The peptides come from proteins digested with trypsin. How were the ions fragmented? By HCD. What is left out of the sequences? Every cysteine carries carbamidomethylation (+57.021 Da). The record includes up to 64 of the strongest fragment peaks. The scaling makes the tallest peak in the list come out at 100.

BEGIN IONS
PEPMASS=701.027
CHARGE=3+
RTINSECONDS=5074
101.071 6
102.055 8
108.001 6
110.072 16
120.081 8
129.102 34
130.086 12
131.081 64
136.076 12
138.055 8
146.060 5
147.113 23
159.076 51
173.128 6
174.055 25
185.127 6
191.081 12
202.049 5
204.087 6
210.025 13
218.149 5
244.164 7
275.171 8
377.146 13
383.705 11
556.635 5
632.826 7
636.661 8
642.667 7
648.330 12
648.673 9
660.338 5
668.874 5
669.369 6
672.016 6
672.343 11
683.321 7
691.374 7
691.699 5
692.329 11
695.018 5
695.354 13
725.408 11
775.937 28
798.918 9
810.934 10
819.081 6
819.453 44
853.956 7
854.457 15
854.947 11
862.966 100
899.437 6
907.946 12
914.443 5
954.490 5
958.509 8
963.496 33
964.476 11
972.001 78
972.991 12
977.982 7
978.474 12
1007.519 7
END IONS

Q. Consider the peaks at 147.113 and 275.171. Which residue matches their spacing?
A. Taking the difference yields 128.058, in agreement with glutamine (Q), residue mass 128.059.

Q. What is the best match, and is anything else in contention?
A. SAW[+31.9898]SSTLTVSRAREVYQK
ID confidence: high, 90%
Also possible: none

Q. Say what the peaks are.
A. y1 147.113, y2 275.171, y11²⁺ 668.874, y12²⁺ 725.408, y13²⁺ 775.937, y14²⁺ 819.453, y15²⁺ 862.966, y16²⁺ 972.001, y17²⁺ 1007.519, y17³⁺ 672.016, b2 159.076, b3 377.146, b17²⁺ 977.982, y1-H2O 129.102, y1-NH3 130.086, y5-H2O 648.330, y14-NH3²⁺ 810.934, y15-H2O²⁺ 853.956, y15-NH3²⁺ 854.457, y16-NH3²⁺ 963.496, a2 131.081, prec-H2O³⁺ 695.018, prec-NH3³⁺ 695.354, imm. Q 101.071, imm. E 102.055, imm. Y 136.076